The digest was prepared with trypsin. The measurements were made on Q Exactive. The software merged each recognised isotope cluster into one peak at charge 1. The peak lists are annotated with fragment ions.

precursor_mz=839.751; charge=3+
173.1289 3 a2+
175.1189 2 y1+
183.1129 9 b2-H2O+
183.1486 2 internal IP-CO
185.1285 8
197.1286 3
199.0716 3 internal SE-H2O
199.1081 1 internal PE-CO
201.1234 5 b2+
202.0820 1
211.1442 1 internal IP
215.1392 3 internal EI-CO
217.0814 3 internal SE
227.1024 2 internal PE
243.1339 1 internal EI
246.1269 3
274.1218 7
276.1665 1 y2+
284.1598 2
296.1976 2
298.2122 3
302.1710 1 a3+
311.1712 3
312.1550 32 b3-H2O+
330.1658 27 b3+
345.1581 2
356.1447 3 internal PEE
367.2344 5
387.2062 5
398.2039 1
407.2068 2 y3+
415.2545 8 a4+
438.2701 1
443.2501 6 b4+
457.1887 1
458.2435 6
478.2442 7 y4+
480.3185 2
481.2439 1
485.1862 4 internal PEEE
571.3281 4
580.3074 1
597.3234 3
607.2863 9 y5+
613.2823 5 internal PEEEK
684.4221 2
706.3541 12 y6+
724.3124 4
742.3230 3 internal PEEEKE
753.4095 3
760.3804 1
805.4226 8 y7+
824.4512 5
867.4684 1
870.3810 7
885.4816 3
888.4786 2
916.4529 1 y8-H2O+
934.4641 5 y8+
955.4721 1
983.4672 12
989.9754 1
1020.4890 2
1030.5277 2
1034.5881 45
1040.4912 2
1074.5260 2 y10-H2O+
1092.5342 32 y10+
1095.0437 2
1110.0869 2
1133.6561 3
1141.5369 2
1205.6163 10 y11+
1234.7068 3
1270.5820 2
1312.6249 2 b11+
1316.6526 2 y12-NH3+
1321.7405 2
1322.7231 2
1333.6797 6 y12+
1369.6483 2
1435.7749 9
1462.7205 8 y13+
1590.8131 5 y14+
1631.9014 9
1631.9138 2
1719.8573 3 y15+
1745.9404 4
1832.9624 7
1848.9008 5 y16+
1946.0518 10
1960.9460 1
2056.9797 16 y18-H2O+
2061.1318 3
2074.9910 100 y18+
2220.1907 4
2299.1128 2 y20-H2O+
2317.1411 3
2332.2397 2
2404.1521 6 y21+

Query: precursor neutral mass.
2516.231 Da; that is (m/z − 1.00728) times 3.

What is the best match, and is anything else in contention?
  ISEIPEEEKEQIGTEVVEAMTR	99%

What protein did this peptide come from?
Nuclear autoantigenic sperm protein (NEMVEDRAFT_v1g245662, A7SJG6), residues 141 to 162.